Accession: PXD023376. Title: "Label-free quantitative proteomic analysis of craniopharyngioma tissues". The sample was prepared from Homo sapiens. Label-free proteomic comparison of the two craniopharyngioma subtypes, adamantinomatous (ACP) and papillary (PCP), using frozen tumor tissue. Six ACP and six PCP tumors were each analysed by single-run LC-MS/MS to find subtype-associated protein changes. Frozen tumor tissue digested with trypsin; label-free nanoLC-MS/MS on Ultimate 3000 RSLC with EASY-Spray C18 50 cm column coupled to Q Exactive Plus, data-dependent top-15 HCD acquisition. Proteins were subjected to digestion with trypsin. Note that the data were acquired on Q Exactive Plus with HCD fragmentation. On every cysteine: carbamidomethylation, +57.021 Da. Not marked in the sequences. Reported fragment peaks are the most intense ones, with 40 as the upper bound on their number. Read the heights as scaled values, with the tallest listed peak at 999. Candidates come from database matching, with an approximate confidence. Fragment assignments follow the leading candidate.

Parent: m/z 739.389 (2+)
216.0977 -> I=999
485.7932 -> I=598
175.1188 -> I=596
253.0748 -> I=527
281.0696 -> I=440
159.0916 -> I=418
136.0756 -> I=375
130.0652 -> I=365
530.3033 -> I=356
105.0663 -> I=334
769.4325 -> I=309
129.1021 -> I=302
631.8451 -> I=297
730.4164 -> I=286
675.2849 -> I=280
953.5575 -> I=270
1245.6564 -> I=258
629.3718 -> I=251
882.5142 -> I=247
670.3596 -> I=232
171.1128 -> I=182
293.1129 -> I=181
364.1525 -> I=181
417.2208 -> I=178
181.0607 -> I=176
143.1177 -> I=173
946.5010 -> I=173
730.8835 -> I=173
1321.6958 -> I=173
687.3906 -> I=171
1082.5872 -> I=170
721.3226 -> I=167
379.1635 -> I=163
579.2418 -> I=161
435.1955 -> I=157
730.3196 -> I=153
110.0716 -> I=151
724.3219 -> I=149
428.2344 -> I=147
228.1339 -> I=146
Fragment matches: 216.0977 is b2, 485.7932 is y8++, 175.1188 is y1, 136.0756 is imm(Y), 769.4325 is y6-NH3, 631.8451 is y10++, 953.5575 is y8-NH3, 1245.6564 is y10-NH3, 882.5142 is y7-NH3, 670.3596 is y5-NH3, 293.1129 is int YE, 364.1525 is int YEA, 730.8835 is p-NH3++, 687.3906 is y5, 1082.5872 is y9-NH3, 379.1635 is b3, 579.2418 is b5, 428.2344 is y3-NH3, 228.1339 is int IN
ID: SQYEALVEINRR (near certain, 99%)
Theoretical neutral mass: 1476.7685 Da; Protein: Keratin, type I cuticular Ha4 (KRT34, O76011); Residues: 230-241; Taxon: Homo sapiens